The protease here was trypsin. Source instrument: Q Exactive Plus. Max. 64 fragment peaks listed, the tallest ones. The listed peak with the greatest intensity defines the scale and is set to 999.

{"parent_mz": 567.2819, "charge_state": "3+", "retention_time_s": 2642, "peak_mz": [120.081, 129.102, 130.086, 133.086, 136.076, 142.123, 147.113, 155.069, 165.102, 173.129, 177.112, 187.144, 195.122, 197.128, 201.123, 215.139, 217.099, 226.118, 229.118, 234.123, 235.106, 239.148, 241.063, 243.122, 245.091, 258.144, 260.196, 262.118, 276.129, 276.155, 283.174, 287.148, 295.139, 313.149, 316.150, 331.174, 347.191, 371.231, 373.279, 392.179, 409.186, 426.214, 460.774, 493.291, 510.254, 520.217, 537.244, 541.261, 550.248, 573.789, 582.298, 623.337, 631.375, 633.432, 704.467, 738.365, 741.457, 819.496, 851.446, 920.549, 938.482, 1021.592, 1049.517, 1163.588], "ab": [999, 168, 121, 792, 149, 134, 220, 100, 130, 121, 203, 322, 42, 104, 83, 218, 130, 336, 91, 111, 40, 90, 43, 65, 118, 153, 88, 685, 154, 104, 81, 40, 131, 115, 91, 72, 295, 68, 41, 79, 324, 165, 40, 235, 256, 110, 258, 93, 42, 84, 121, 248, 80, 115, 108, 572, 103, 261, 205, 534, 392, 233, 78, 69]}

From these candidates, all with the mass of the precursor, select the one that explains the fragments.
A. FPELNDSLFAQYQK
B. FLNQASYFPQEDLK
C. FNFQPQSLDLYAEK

Selected: C, FNFQPQSLDLYAEK.

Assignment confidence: high, 99%
Identified fragments: 120.081 is immonium F | 129.102 is y1-H2O | 130.086 is y1-NH3 | 136.076 is immonium Y | 147.113 is y1 | 173.129 is internal-SL-CO | 201.123 is internal-SL | 226.118 is internal-QP | 229.118 is internal-LD | 234.123 is a2 | 235.106 is internal-YA | 245.091 is b2-NH3 | 258.144 is y2-H2O | 262.118 is b2 | 276.155 is y2 | 295.139 is internal-PQS-H2O | 313.149 is internal-PQS | 316.150 is internal-SLD | 347.191 is y3 | 392.179 is internal-DLY | 409.186 is b3 | 510.254 is y4 | 520.217 is b4-NH3 | 537.244 is b4 | 541.261 is internal-PQSLD | 573.789 is y10-NH3²⁺ | 582.298 is y10²⁺ | 623.337 is y5 | 738.365 is y6 | 851.446 is y7 | 938.482 is y8 | 1049.517 is y9-NH3 | 1163.588 is y10